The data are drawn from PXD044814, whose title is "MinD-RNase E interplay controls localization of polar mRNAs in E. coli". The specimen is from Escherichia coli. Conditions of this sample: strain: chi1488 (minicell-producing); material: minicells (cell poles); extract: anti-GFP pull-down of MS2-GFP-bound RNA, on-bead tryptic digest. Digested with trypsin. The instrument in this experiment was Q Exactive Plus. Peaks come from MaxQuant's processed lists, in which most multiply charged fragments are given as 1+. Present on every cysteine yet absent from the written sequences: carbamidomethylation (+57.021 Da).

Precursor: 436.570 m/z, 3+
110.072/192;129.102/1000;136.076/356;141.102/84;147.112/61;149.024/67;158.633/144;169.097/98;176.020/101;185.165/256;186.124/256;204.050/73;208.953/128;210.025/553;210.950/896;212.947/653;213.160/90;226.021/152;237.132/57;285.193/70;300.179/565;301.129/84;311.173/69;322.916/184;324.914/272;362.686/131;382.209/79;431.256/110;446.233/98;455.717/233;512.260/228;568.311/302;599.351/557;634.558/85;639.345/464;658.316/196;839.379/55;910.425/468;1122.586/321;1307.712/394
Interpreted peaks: 129.102 y1-H2O, 136.076 Imm-Y, 147.112 y1, 169.097 b2-NH3, 186.124 b2, 285.193 b3, 362.686 y5²⁺, 455.717 y7²⁺, 512.260 y8²⁺, 910.425 y7, 1122.586 y9
Putative peptide: GKVIADYEERK (prob. 99%)
Modified residues: none
Elemental formula: C57H94N16O19
Monoisotopic mass: 1306.6881 Da
Explained intensity: 32%
Cleavages seen: 5 of 10
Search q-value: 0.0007
Source protein: Glycine--tRNA ligase beta subunit (glyS, P67031)
Organism: Escherichia coli
Neutral mass: 1306.688 Da
Residues the ladder does not order: G1-K2, A5-D6, Y7-R10